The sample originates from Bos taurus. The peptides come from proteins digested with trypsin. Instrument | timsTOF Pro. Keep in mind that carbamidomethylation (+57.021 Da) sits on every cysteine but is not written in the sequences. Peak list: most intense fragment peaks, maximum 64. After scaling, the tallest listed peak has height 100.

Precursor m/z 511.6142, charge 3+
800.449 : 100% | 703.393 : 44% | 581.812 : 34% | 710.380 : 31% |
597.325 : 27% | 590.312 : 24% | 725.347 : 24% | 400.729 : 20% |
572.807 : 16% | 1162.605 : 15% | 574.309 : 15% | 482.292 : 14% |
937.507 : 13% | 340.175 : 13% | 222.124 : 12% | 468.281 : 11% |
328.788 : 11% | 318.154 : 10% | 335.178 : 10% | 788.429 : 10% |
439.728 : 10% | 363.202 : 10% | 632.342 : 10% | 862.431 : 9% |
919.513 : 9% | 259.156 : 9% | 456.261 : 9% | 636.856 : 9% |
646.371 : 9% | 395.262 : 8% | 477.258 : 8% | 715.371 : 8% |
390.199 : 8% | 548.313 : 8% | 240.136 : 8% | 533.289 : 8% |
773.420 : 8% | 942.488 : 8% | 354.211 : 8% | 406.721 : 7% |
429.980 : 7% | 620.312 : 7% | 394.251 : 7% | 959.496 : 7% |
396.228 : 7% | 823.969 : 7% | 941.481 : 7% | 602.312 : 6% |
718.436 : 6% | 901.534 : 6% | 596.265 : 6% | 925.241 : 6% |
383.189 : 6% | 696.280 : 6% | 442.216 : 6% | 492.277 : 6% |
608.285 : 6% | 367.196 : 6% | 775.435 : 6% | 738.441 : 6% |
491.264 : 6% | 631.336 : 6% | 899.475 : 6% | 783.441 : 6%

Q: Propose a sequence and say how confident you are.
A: IEKPGAHPLSLADGK
Confidence: 99%

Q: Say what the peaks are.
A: 390.20 -> y4, 590.31 -> y6, 703.39 -> y7, 800.45 -> y8, 400.73 -> y8^2+, 937.51 -> y9, 533.29 -> y11^2+, 1162.61 -> y12, 581.81 -> y12^2+, 710.38 -> y14^2+, 468.28 -> b4, 572.81 -> y12-18^2+, 636.86 -> y13-18^2+, 406.72 -> b8-18^2+, 354.21 -> int KPGA, 597.33 -> int PLSLAD

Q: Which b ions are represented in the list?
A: b4.

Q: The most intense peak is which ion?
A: Ion y8 is the peak at m/z 800.449: the last 8 residues (PLSLADGK), charge 1+.

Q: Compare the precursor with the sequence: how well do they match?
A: Against the calculated m/z of 511.6192, the error is -9.8 ppm.